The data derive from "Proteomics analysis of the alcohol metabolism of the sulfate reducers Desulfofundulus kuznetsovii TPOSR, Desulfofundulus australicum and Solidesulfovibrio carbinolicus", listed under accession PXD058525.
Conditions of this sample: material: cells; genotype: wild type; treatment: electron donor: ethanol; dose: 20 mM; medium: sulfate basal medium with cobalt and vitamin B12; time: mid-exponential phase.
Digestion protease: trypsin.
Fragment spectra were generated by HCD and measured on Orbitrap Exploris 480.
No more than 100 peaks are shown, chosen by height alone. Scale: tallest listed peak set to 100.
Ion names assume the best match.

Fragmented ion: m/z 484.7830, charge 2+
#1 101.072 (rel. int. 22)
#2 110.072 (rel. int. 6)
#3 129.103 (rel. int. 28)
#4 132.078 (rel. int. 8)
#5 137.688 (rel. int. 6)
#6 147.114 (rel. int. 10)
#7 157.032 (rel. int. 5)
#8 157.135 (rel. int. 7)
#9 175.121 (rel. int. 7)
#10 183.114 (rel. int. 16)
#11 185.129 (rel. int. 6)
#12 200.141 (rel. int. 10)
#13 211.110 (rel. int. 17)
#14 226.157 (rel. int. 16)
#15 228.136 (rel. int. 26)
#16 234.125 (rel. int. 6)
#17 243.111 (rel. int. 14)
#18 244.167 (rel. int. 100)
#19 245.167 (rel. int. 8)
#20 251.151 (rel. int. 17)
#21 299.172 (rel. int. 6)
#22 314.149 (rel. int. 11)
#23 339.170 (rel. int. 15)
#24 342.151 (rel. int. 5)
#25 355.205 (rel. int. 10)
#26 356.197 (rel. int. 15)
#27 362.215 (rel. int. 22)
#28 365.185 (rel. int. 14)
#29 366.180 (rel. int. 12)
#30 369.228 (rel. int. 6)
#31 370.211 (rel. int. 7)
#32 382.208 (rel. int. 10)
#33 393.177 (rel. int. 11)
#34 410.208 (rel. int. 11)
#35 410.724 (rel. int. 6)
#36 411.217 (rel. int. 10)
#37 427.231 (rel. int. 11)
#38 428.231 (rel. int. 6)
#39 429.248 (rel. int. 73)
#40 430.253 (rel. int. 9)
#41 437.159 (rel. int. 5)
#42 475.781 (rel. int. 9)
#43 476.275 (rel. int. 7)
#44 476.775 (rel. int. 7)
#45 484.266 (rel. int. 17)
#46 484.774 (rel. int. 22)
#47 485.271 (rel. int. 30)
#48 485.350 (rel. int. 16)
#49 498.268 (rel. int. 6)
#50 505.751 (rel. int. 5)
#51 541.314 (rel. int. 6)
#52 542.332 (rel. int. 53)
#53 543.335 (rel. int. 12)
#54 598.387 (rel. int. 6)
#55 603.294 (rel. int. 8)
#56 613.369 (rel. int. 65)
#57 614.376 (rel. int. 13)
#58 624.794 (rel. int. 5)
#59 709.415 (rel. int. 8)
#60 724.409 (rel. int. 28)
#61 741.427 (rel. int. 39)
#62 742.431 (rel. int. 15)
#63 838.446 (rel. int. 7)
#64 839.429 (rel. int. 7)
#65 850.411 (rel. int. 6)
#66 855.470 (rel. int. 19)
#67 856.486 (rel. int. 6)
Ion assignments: 244.167 [y_2], 429.248 [y_4], 613.369 [y_6], 542.332 [y_5], 741.427 [y_7], 129.103 [y_1-H2O], 724.409 [y_7-NH3], 228.136 [b_2], 101.072 [imm(Q)], 855.470 [y_8], 211.110 [b_2-NH3], 226.157 [y_2-H2O], 339.170 [b_3-NH3], 742.431 [y_7+i], 356.197 [b_3], 243.111 [int. NQ], 614.376 [y_6+i], 543.335 [y_5+i], 427.231 [b_4], 314.149 [int. NQA], 410.208 [b_4-NH3], 200.141 [a_2], 147.114 [y_1], 355.205 [y_3-NH3], 475.781 [prec-H2O^2], 430.253 [y_4+i], 838.446 [y_8-NH3], 157.135 [int. AI-CO], 370.211 [int. QAIG], 476.275 [prec-NH3^2], 476.775 [prec-NH3^2+i], 428.231 [b_4+i], 299.172 [int. IGQ], 185.129 [int. AI]
Best candidate: LNQAIGQPK
Reliability: 99%
Mods: none
Formula: C42H73N13O13
Calculated monoisotopic mass: 967.5451 Da
Error: +6.6 ppm
Bonds covered: 7 of 8
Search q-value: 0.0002
Measured neutral mass: 967.551 Da
Order taken from the database: G6-Q7